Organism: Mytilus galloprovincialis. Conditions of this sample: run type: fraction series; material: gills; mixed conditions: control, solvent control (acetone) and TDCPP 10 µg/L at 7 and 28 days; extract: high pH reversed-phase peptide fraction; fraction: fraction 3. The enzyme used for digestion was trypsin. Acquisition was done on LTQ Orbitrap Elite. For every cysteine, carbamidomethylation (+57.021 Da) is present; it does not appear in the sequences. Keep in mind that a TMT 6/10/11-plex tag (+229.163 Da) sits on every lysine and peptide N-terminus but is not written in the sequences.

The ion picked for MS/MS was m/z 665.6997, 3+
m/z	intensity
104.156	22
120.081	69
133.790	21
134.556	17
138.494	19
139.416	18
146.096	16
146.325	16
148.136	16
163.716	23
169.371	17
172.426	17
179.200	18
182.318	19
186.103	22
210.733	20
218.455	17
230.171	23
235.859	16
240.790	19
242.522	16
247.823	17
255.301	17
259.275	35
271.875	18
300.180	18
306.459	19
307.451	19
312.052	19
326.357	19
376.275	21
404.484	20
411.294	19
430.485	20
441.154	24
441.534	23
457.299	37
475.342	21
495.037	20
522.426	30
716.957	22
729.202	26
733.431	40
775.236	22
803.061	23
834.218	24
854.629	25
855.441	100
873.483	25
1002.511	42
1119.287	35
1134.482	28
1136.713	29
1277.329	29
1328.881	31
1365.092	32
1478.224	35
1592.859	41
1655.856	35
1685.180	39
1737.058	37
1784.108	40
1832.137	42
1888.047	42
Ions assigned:
mz,ion
120.081,immonium F
230.171,tag ion
376.275,y1
457.299,b2
475.342,y2
733.431,y4
855.441,b6
1002.511,b7
Candidates:
- QVPDADFFIEEVK - near certain, 99%
Modifications: only the fixed ones
Molecular formula: C87[13C]8H145N17[15N]2O27
Intensity explained: 21%
Cleavages seen: 6 of 12
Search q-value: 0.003
Species: Mytilus galloprovincialis
Order taken from the database: Q1-V2, P3-D6, F8-I9